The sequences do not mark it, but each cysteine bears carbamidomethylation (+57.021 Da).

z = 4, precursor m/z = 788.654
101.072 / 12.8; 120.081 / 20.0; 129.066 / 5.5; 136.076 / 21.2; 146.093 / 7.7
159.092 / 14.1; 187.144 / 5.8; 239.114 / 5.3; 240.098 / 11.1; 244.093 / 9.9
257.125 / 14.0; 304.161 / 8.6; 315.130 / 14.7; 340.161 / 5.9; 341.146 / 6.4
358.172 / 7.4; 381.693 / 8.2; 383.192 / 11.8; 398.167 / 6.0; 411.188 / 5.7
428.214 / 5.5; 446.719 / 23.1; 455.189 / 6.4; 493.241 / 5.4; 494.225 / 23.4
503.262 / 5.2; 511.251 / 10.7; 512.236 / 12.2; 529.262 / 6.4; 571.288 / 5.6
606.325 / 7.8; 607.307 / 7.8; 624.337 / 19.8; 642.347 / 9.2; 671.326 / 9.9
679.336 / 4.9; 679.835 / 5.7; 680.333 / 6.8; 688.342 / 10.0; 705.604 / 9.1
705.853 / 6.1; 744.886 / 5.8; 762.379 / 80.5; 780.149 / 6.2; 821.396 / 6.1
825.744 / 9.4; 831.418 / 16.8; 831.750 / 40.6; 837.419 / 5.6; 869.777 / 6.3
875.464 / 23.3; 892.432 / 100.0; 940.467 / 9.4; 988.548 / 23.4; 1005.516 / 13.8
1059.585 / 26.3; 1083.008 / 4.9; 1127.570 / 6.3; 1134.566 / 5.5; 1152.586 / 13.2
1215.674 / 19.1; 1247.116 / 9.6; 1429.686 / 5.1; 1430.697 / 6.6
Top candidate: QDVKQDALTLPEGKVVN(deam)YFIPSHYFGGK [40%]; QDVKQ(deam)DALTLPEGKVVNYFIPSHYFGGK [35%]; QDVKQDALTLPEGKVVNYFIPSHYFGGK with an M+1 precursor [15%]
Protein match: E3 ubiquitin-protein ligase SHPRH (SHPRH, Q149N8) | Location: 393-420 | Measured neutral mass: 3150.587 Da
Peak assignments for the first candidate: 892.432: y8, 446.719: y8^2, 136.076: imm Y, 120.081: imm F, 315.130: int. QDA, 1005.516: y9, 1152.586: y10, 101.072: a1, 244.093: b2, 571.288: y5, 428.214: int. QDAL, 1134.566: y10-18, 503.262: y9^2

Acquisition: Biological source: Homo sapiens. Sample conditions: strain: U2OS; material: cells; method: Q Exactive HF; fraction: F5. Enzyme used for proteolysis: trypsin. Ion dissociation was performed by HCD.